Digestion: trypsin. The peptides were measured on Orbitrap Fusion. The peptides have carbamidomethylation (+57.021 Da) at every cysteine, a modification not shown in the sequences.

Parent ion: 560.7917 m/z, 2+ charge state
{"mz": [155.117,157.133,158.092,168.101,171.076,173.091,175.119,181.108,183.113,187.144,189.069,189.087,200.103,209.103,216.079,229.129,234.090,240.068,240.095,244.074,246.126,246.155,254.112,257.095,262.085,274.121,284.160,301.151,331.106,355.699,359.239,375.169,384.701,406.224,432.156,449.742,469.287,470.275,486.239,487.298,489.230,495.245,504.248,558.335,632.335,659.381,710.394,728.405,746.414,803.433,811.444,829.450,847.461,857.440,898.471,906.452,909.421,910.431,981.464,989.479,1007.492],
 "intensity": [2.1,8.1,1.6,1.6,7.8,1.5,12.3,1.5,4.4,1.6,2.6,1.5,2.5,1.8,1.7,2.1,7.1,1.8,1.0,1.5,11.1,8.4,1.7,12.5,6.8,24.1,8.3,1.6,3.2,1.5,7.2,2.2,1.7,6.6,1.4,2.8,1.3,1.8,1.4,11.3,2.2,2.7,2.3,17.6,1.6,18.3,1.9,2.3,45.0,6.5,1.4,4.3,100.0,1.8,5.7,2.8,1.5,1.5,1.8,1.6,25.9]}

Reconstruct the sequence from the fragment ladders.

The precursor appears at m/z 560.7917 with charge 2+; its neutral mass is 1119.569 Da.

We read the y series from the C-terminus, starting from water plus a proton (19.018):
y1 175.119: +156.101 = R
y2 246.155: +71.036 = A
y3 359.239: +113.084 = L/I
y4 487.298: +128.059 = Q
y5 558.335: +71.037 = A
y6 659.381: +101.046 = T
y7 746.414: +87.033 = S
y8 847.461: +101.047 = T
y9 1007.492: +160.031 = C(+57.02)
Remainder from the last y ion to MH+: 113.08 = L/I

Stepping through the b ions from the N-terminus, beginning from a proton (1.007):
b2 274.121: +273.114 = a mass that would fit C(+57.02) + L/I, or S + W
b3 375.169: +101.048 = T

The peptide comes out as ICTSTAQIAR, calculated mass 1119.571 Da. These steps cannot tell L from I.

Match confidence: 0.99
Peak assignments:
175.119	y1
246.155	y2
359.239	y3
487.298	y4
558.335	y5
659.381	y6
746.414	y7
847.461	y8
1007.492	y9
504.248	y9++
274.121	b2
375.169	b3
158.092	y1-NH3
229.129	y2-NH3
469.287	y4-H2O
470.275	y4-NH3
728.405	y7-H2O
829.450	y8-H2O
989.479	y9-H2O
495.245	y9-H2O++
246.126	a2
171.076	int TS-H2O
173.091	int TA
189.087	int TS
200.103	int AQ
234.090	int CT-CO
244.074	int CT-H2O
262.085	int CT
301.151	int TAQ